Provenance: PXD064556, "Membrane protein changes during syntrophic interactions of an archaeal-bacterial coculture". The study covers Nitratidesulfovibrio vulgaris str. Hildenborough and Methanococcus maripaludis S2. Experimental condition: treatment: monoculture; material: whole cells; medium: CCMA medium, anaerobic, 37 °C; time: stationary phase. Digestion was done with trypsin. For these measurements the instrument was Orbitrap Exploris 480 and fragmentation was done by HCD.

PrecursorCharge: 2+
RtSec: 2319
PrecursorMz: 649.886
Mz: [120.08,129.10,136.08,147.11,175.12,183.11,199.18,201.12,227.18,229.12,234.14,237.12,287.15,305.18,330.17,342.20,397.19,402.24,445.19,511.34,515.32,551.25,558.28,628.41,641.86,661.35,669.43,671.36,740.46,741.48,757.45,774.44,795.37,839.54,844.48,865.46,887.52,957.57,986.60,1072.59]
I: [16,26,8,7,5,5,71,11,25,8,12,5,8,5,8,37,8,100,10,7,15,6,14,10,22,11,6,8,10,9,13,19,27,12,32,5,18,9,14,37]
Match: LIDLSEIIPASK, high, 99%
Modified residues: none
Theoretical neutral mass: 1297.7493 Da
Share of listed intensity explained: 64%
Backbone bonds with an ion: 10 of 11
Protein match: Uncharacterized protein (MMP0235, Q6M0N5)
Residues: 157-168
Taxon: Methanococcus maripaludis
Neutral mass: 1297.757 Da
Residues the ladder does not order: none
Interpreted peaks: 129.10 [y1-H2O] | 147.11 [y1] | 183.11 [int. LS-H2O] | 199.18 [a2] | 201.12 [int. LS] | 227.18 [b2] | 229.12 [int. ID] | 234.14 [y2] | 305.18 [y3] | 330.17 [int. LSE] | 342.20 [b3] | 402.24 [y4] | 515.32 [y5] | 628.41 [y6] | 671.36 [b6] | 757.45 [y7] | 844.48 [y8] | 957.57 [y9] | 1072.59 [y10]
Likely also present: KVGALTVAVVTLPFSMEGK/3 at m/z 649.71, with 551.25 [y5] | 669.43 [b7] | 740.46 [b8] | 795.37 [y7] | 839.54 [b9]